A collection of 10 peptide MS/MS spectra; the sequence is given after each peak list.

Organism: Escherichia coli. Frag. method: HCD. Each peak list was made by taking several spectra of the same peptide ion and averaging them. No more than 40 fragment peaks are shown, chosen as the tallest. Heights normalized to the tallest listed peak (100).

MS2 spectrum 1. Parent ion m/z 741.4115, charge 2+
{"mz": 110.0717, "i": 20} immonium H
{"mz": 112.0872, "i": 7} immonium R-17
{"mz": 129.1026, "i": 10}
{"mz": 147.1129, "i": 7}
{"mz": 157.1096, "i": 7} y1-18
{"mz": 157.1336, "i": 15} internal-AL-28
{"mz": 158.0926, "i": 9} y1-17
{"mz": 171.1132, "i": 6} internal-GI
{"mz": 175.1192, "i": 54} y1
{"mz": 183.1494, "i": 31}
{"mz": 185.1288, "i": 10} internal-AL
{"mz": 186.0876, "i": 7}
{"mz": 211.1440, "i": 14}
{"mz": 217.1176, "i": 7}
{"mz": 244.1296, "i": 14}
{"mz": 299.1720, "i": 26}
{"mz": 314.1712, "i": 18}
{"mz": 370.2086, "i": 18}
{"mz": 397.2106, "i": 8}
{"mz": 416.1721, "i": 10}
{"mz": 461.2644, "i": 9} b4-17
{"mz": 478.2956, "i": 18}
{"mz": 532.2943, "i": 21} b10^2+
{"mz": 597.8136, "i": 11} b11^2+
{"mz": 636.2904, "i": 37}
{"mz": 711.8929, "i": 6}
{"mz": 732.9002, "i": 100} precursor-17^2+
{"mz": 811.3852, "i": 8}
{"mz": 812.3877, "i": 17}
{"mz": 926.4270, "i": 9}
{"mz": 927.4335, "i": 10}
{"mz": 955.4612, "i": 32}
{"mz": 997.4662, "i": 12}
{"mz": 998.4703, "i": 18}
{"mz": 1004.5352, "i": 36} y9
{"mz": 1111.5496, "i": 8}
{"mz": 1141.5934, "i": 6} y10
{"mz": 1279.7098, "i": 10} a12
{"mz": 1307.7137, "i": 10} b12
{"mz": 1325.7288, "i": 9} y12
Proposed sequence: RALHPFGGINMIR
Confidence: 0.99
PTMs: none
Chemical formula: C66H108N22O15S
Monoisotopic mass: 1480.8085 Da

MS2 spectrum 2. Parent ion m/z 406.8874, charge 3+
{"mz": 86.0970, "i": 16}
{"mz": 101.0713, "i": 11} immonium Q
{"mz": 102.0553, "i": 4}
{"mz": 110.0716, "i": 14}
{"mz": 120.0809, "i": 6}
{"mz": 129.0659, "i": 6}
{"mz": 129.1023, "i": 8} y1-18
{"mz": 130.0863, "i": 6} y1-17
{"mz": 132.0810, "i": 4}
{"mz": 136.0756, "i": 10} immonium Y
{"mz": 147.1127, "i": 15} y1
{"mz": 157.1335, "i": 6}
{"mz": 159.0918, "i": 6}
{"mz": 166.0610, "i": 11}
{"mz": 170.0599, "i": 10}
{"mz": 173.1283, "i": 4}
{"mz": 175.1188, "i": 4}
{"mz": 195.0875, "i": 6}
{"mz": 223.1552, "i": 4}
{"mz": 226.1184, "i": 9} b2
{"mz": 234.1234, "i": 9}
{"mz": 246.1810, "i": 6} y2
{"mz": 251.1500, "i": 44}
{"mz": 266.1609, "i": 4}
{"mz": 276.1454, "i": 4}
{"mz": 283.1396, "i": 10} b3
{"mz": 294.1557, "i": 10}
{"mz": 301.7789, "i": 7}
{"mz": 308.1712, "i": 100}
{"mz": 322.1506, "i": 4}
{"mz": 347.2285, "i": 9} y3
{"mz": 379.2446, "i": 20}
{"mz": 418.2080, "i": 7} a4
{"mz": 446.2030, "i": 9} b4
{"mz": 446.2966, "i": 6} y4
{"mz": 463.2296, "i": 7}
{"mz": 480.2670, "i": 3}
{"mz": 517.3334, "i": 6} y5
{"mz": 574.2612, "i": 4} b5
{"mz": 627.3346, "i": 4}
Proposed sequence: PQGYQQAVTVK
Confidence: 0.99
PTMs: none
Chemical formula: C54H87N15O17
Monoisotopic mass: 1217.6404 Da
Source protein: Outer membrane protein assembly factor BamC (bamC, P0A903)
Species: Escherichia coli

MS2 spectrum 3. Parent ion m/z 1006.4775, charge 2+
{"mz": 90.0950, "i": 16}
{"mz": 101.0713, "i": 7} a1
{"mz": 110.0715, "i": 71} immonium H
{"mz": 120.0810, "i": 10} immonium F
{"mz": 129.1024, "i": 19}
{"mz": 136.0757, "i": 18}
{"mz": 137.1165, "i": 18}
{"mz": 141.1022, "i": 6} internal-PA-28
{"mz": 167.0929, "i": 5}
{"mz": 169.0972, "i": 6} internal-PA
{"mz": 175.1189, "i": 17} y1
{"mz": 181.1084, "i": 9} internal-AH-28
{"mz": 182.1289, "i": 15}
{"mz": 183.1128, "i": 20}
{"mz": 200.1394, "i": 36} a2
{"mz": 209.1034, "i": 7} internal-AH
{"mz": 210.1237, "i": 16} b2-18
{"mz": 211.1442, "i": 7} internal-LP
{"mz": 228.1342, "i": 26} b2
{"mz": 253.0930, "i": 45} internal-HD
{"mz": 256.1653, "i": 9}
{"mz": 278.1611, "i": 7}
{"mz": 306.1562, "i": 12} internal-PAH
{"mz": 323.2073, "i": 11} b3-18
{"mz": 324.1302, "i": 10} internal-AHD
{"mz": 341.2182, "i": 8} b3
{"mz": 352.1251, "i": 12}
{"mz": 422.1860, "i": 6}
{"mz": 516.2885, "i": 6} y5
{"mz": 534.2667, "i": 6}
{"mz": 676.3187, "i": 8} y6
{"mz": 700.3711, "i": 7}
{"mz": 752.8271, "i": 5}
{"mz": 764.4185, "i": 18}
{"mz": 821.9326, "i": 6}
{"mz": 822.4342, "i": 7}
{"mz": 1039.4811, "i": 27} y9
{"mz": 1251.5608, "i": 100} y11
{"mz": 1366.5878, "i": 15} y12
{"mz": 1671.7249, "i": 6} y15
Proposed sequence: QVLPAHDPDCFLC[Carbamidomethyl]AGNVR
Confidence: 0.90
PTMs: carbamidomethylation on C13
Chemical formula: C86H134N26O26S2
Monoisotopic mass: 2010.9404 Da
Source protein: Galactose-1-phosphate uridylyltransferase (galT, P09148)
Species: Escherichia coli

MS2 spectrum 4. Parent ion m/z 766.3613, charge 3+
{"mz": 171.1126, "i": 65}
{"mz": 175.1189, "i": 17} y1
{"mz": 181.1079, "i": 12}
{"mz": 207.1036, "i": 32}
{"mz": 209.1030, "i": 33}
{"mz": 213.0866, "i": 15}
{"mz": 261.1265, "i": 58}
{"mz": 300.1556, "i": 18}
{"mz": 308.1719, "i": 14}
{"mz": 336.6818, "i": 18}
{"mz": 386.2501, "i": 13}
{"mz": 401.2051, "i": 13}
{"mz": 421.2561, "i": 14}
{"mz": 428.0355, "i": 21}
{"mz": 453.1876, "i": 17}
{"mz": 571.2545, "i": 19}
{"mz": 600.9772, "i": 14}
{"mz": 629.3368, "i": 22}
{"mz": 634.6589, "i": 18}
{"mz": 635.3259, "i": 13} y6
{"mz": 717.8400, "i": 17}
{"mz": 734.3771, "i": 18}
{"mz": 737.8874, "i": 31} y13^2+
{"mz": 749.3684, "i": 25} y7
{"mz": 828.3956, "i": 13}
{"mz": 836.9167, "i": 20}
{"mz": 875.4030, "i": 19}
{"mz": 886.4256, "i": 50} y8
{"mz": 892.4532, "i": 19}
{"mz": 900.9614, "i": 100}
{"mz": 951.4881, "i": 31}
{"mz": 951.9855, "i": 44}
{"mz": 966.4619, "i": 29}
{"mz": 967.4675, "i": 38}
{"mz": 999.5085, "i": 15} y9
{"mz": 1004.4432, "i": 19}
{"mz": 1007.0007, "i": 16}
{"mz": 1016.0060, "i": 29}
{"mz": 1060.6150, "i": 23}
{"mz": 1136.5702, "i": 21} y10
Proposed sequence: Q[Gln->pyro-Glu]SN[Deamidated]GSTYTPLQHIHNGQGAFR
Confidence: 0.90
PTMs: cyclisation to pyroglutamate on Q1 and deamidation on N3
Chemical formula: C99H145N31O33
Monoisotopic mass: 2296.0621 Da
Source protein: 2-oxoglutarate dehydrogenase E1 component (sucA, P0AFG3)
Species: Escherichia coli

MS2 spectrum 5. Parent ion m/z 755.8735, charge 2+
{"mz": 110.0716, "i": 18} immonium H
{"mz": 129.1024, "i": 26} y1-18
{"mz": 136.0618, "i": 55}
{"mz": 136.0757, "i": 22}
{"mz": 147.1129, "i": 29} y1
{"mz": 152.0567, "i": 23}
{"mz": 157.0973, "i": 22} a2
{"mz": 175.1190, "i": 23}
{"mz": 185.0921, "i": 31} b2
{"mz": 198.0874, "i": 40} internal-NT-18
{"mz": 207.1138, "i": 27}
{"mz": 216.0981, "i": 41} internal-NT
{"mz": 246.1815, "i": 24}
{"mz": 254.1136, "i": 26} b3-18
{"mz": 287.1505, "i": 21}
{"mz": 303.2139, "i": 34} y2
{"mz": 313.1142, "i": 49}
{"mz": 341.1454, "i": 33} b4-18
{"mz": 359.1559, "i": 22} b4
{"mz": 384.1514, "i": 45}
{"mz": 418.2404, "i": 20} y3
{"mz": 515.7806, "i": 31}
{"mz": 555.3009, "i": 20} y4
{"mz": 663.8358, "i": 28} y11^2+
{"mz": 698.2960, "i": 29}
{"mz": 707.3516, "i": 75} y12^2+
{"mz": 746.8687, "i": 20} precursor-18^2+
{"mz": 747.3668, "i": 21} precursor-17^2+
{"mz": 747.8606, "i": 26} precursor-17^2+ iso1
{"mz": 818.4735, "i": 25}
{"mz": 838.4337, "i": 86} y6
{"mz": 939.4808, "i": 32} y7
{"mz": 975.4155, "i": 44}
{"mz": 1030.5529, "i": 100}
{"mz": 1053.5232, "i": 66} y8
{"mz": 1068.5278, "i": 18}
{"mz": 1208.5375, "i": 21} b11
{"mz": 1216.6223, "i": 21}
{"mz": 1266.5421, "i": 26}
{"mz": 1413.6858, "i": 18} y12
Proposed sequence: PSSSVNTPWHDRK
Confidence: 0.99
PTMs: none
Chemical formula: C65H99N21O21
Monoisotopic mass: 1509.7324 Da
Source protein: Glycerol-3-phosphate regulon repressor (glpR, P0ACL0)
Species: Escherichia coli

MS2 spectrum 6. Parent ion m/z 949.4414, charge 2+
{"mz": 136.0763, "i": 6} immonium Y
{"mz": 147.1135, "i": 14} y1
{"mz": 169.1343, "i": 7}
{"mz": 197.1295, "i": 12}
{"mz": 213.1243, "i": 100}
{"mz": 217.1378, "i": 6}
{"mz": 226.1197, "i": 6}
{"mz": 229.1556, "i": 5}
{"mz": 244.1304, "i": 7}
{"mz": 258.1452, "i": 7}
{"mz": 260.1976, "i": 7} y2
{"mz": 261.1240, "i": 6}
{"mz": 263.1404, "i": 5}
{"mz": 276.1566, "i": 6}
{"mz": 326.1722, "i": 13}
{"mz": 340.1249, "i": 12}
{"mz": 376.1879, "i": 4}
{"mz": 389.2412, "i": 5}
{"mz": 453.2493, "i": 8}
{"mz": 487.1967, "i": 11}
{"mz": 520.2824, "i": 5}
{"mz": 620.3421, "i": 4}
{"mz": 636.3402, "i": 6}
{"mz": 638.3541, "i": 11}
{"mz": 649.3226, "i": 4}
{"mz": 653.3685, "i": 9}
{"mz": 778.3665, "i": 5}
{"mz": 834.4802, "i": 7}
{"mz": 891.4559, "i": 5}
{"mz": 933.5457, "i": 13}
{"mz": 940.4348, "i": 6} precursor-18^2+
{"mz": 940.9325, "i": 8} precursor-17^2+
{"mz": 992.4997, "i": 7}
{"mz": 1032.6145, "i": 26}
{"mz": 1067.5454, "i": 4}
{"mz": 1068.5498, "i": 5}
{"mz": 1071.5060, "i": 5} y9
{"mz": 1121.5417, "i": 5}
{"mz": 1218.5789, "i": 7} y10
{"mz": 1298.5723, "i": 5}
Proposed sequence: QWDLHFADYFAEDLK
Confidence: 0.90
PTMs: none
Chemical formula: C90H120N20O26
Monoisotopic mass: 1896.8683 Da
Source protein: Oxygen-independent coproporphyrinogen III oxidase (hemN, P32131)
Species: Escherichia coli

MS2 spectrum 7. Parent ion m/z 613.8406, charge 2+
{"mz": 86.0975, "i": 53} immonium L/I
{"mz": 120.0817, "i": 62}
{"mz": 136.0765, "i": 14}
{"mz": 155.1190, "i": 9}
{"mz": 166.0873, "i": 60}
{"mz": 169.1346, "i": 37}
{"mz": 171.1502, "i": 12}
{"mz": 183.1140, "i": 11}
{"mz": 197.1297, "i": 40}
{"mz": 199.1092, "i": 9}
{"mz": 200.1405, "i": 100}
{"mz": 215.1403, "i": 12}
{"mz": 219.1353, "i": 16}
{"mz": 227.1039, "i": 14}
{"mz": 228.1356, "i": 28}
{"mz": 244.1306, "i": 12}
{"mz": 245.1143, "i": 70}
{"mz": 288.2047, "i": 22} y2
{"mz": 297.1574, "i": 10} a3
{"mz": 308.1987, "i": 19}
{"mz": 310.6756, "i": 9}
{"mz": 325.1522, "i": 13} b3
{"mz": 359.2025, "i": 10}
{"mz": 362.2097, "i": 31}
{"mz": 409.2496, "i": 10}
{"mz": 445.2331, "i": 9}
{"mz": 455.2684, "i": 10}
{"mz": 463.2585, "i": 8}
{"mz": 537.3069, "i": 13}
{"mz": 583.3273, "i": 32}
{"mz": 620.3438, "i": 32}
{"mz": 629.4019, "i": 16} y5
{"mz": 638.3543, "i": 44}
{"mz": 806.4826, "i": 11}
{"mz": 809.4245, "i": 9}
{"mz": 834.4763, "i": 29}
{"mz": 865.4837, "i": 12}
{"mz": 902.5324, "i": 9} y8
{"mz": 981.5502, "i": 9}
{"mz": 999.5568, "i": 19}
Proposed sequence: Q[Gln->pyro-Glu]NVSSVIIDLR
Confidence: 0.90
PTMs: cyclisation to pyroglutamate on Q1
Chemical formula: C53H91N15O18
Monoisotopic mass: 1225.6667 Da
Source protein: Tail-specific protease (prc, P23865)
Species: Escherichia coli

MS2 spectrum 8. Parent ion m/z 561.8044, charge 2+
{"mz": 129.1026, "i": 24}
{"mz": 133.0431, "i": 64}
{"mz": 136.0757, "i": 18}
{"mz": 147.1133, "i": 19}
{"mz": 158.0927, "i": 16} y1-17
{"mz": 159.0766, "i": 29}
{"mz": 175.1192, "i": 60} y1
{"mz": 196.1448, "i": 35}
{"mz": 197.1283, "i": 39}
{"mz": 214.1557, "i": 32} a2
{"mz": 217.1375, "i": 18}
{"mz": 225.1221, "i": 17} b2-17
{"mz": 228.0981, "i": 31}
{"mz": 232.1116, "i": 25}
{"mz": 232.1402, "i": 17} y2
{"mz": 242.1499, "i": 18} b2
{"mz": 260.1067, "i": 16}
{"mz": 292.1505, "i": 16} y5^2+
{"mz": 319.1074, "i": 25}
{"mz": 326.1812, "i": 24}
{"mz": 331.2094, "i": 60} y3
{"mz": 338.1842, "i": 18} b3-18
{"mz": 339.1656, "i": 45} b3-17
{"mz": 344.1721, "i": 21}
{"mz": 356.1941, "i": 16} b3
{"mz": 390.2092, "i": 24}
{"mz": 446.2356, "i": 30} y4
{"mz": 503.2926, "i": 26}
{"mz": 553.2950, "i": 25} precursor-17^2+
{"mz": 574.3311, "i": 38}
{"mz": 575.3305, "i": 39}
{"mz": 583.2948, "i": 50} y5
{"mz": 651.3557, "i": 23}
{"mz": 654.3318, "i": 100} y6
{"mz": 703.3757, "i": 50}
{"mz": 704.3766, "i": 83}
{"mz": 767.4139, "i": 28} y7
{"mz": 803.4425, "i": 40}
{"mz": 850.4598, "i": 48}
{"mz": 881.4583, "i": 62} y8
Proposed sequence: QLNIAHDVGR
Confidence: 0.99
PTMs: none
Chemical formula: C47H79N17O15
Monoisotopic mass: 1121.5942 Da
Source protein: RNA polymerase-associated protein RapA (rapA, P60240)
Species: Escherichia coli

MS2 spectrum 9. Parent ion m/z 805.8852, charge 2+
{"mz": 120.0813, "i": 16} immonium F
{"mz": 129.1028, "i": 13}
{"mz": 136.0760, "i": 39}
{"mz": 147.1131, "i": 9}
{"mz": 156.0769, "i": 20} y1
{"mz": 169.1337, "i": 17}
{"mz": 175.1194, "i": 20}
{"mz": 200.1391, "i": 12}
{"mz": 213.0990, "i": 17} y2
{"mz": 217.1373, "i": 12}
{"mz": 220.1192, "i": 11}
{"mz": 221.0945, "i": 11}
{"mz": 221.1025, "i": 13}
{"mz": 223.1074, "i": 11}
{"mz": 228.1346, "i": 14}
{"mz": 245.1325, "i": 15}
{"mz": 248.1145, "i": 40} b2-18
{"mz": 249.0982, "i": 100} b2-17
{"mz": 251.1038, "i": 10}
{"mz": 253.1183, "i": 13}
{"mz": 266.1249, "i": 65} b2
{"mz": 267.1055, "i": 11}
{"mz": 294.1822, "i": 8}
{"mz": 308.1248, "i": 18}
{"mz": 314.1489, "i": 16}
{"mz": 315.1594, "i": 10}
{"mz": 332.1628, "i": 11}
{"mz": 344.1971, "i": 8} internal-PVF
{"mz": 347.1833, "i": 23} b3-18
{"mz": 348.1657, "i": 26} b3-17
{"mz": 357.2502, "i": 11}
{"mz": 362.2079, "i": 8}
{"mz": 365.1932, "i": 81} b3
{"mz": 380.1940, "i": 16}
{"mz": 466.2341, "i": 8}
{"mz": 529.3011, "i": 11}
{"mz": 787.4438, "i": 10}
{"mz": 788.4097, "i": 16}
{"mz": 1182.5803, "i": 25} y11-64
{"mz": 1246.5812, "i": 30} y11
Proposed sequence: QHVPVFVTDEM[Oxidation]VGH
Confidence: 0.90
PTMs: oxidation on M11
Chemical formula: C71H107N19O22S
Monoisotopic mass: 1609.7559 Da
Source protein: Small ribosomal subunit protein uS19 (rpsS, P0A7U3)
Species: Escherichia coli

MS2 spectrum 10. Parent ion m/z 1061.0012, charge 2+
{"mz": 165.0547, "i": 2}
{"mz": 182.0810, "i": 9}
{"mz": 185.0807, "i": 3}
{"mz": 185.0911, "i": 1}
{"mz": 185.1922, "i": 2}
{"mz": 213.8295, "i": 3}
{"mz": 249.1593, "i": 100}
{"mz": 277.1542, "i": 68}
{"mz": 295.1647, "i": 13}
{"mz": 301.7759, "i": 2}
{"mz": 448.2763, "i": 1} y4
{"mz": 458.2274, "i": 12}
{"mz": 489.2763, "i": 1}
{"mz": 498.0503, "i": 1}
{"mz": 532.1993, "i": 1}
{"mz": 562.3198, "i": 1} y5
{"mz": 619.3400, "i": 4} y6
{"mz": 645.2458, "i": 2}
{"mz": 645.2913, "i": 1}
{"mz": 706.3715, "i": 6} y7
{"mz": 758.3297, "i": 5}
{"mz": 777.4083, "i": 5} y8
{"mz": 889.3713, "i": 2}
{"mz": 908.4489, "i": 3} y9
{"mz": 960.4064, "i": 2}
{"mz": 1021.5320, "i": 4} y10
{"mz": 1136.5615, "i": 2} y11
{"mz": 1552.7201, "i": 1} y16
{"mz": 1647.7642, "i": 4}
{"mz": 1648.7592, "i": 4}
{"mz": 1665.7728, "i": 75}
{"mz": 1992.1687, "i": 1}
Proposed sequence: Q[Gln->pyro-Glu]LAMAAGSSGQDLMASGNTTVK
Confidence: 0.90
PTMs: cyclisation to pyroglutamate on Q1
Chemical formula: C86H145N25O33S2
Monoisotopic mass: 2119.9878 Da
Source protein: Pilin (traA, P04737)
Species: Escherichia coli